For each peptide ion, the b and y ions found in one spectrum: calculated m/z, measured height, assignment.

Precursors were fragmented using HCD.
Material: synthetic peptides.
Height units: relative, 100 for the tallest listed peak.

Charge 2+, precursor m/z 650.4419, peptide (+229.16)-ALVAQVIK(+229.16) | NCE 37
301.2073: I = 89 b1
376.2757: I = 76 y1
414.2914: I = 100 b2
489.3598: I = 56 y2
513.3598: I = 73 b3
584.3969: I = 45 b4
588.4282: I = 32 y3
712.4555: I = 70 b5
716.4868: I = 27 y4
787.5239: I = 64 y5
811.5239: I = 51 b6
886.5923: I = 33 y6
924.6080: I = 19 b7
999.6764: I = 24 y7

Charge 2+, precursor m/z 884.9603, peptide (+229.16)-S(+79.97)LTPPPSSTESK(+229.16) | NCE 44
376.2757: I = 73 y1
397.1686: I = 74 b1
463.3078: I = 100 y2
482.7611: I = 18 y7++
510.2526: I = 3 b2
579.8138: I = 6 y9++
592.3503: I = 42 y3
693.3980: I = 25 y4
780.4301: I = 30 y5
867.4621: I = 32 y6
964.5148: I = 74 y7
1061.5676: I = 74 y8
1158.6204: I = 34 y9

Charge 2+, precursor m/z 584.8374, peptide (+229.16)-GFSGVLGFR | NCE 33
175.1190: I = 91 y1
287.1917: I = 21 b1
322.1874: I = 5 y2
379.2088: I = 11 y3
434.2601: I = 14 b2
492.2929: I = 7 y4
521.2921: I = 11 b3
578.3136: I = 32 b4
648.3828: I = 12 y6
677.3820: I = 100 b5
735.4148: I = 22 y7
790.4661: I = 69 b6
847.4875: I = 74 b7
882.4832: I = 18 y8
994.5559: I = 31 b8

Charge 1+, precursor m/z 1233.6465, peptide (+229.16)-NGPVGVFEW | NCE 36
344.2131: I = 53 b1
401.2346: I = 55 b2
498.2874: I = 23 b3
597.3558: I = 41 b4
654.3773: I = 100 b5
753.4457: I = 40 b6
900.5141: I = 27 b7
1029.5566: I = 11 b8

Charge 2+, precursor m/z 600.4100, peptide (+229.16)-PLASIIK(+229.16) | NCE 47
327.2230: I = 13 b1
376.2757: I = 100 y1
440.3070: I = 81 b2
489.3598: I = 62 y2
511.3441: I = 68 b3
598.3762: I = 78 b4
602.4438: I = 19 y3
689.4759: I = 28 y4
711.4603: I = 23 b5
760.5130: I = 18 y5
824.5443: I = 7 b6
873.5970: I = 5 y6

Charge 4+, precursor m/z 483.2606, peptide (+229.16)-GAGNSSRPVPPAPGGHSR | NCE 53
175.1190: I = 35 y1
200.1086: I = 6 y3++
228.6193: I = 2 y4++
257.1300: I = 5 y5++
262.1510: I = 18 y2
287.1917: I = 17 b1
305.6564: I = 6 y6++
358.2288: I = 27 b2
399.2099: I = 9 y3
415.2502: I = 31 b3
430.2328: I = 100 b7++
438.2278: I = 3 y9++
456.2314: I = 16 y4
513.2528: I = 78 y5
528.2934: I = 44 b9++
529.2932: I = 35 b4
576.8198: I = 5 b10++
610.3056: I = 42 y6
616.3252: I = 20 b5
625.3462: I = 2 b11++
681.3427: I = 4 y7
703.3572: I = 22 b6
956.5111: I = 3 b8

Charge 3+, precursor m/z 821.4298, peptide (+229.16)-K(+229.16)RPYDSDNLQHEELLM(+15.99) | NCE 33
166.0532: I = 34 y1
279.1373: I = 17 y2
372.2682: I = 6 b2++
559.8398: I = 24 b5++
587.4281: I = 14 b1
660.8693: I = 27 b7++
717.8907: I = 19 b8++
774.4327: I = 21 b9++
787.3655: I = 6 y6
838.4620: I = 100 b10++
906.9915: I = 14 b11++
971.5128: I = 7 b12++
1036.0341: I = 11 b13++
1092.5762: I = 6 b14++

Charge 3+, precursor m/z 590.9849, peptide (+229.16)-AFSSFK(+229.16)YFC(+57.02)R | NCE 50
175.1190: I = 100 y1
301.2073: I = 93 b1
335.1496: I = 19 y2
448.2757: I = 53 b2
482.2180: I = 17 y3
535.3077: I = 50 b3
563.8367: I = 11 b6++
622.3398: I = 57 b4
645.2814: I = 19 y4
645.3683: I = 2 b7++
769.4082: I = 19 b5
1323.6718: I = 2 y8